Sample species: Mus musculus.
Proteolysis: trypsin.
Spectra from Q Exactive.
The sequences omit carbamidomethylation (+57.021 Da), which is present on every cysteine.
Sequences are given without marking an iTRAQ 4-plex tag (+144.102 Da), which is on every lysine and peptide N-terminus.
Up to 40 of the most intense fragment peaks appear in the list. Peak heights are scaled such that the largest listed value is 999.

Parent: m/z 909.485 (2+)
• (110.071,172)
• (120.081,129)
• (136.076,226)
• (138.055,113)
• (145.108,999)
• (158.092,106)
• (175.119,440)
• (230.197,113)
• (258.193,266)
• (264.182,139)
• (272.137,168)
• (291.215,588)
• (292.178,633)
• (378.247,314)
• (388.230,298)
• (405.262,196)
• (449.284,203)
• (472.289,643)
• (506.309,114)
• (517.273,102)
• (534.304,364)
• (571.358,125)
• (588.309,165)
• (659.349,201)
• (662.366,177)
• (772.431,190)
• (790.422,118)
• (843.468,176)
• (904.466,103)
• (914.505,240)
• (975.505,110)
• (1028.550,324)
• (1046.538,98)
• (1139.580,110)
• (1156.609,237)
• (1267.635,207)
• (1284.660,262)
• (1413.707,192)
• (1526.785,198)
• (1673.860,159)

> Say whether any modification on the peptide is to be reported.
The answer is no.

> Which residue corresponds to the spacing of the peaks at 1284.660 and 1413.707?
The peaks are 129.047 apart, matching glutamate (E) with residue mass 129.043.

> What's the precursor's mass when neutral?
1816.955 Da, calculated as (m/z − 1.00728) × 2.

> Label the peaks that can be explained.
175.12 = y1+ +R | 388.23 = y3+ +VN | 517.27 = y4+ +E | 588.31 = y5+ +A | 659.35 = y6+ +A | 772.43 = y7+ +L | 843.47 = y8+ +A | 914.51 = y9+ +A | 1028.55 = y10+ +N | 1156.61 = y11+ +Q | 1284.66 = y12+ +Q | 1413.71 = y13+ +E | 1526.79 = y14+ +L | 292.18 = b1+ +F | 405.26 = b2+ +L | 534.30 = b3+ +E | 662.37 = b4+ +Q | 790.42 = b5+ +Q | 904.47 = b6+ +N | 975.51 = b7+ +A | 1046.54 = b8+ +A | 158.09 = y1-NH3+ | 272.14 = y2-NH3+ | 1139.58 = y11-NH3+ | 1267.64 = y12-NH3+ | 264.18 = a1+ | 506.31 = a3+ | 120.08 = imm(F) | 145.11 = intact tag

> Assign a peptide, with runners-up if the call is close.
* FLEQQNAALAAEVNR (prob. 99%)

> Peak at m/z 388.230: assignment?
m/z 388.230, ion y3+, the last 3 residues (VNR), charge 1+.

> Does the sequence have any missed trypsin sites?
Zero.

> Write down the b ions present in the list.
b1, b2, b3, b4, b5, b6, b7 and b8.